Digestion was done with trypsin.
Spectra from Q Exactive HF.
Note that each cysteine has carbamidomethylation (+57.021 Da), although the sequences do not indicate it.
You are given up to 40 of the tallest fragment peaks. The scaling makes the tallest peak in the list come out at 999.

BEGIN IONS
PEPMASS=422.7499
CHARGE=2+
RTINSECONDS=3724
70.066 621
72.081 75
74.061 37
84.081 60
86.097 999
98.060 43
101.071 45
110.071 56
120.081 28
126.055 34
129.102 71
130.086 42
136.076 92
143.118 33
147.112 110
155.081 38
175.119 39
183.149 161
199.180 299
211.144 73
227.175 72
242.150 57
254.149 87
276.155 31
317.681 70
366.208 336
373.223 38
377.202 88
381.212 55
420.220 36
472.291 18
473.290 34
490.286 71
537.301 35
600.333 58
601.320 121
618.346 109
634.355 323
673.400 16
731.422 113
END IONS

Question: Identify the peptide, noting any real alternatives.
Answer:
1) IPPGVFSK (prob. 99%)

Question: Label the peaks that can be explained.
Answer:
y1: 147.11
y3: 381.21
y5: 537.30
y6: 634.36
y6^2: 317.68
y7^2: 366.21
b2: 211.14
y1-18: 129.10
y1-17: 130.09
a2: 183.15
int PG: 155.08
int PGV: 254.15
immonium P: 70.07
immonium V: 72.08
immonium K-17: 84.08
immonium L/I: 86.10
immonium F: 120.08

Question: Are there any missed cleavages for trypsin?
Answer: None were missed.